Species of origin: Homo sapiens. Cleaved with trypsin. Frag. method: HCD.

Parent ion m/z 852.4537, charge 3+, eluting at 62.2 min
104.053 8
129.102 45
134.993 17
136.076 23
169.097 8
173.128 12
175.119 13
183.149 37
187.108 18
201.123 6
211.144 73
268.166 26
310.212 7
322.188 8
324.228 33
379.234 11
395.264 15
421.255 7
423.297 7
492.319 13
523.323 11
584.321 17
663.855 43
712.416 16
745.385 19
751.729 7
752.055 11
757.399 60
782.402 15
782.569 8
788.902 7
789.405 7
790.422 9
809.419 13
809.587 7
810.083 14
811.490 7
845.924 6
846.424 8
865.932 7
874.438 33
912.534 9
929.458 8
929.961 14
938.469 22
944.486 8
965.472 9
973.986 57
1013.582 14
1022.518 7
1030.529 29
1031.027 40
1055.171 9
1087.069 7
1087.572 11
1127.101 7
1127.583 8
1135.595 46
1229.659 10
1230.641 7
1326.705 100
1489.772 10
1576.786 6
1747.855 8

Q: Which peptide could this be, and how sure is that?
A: VSVPLIAQGNSYPSETTVKYVFR
Match confidence: almost certain, 99%

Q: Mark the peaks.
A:
* 136.08 = imm(Y)
* 169.10 = b2-H2O
* 173.13 = internal TV-CO
* 175.12 = y1
* 183.15 = internal PL-CO
* 187.11 = b2
* 201.12 = internal TV
* 211.14 = internal PL
* 268.17 = b3-H2O
* 310.21 = internal VPL
* 322.19 = y2
* 324.23 = internal PLI
* 395.26 = internal PLIA
* 421.26 = y3
* 423.30 = internal VPLI
* 523.32 = internal PLIAQ
* 584.32 = y4
* 663.86 = y11++
* 712.42 = y5
* 745.39 = y12++
* 757.40 = y20+++
* 788.90 = y13++
* 789.41 = y13++ 13C
* 790.42 = y21+++
* 811.49 = y6
* 845.92 = y14++
* 846.42 = y14++ 13C
* 865.93 = y15-NH3++
* 874.44 = y15++
* 912.53 = y7
* 929.46 = y16-H2O++
* 929.96 = y16-NH3++
* 938.47 = y16++
* 965.47 = y17-NH3++
* 973.99 = y17++
* 1013.58 = y8
* 1030.53 = y18++
* 1031.03 = y18++ 13C
* 1087.07 = y19++
* 1087.57 = y19++ 13C
* 1135.60 = y20++
* 1229.66 = b12
* 1326.71 = b13
* 1489.77 = y12
* 1576.79 = y13
* 1747.86 = y15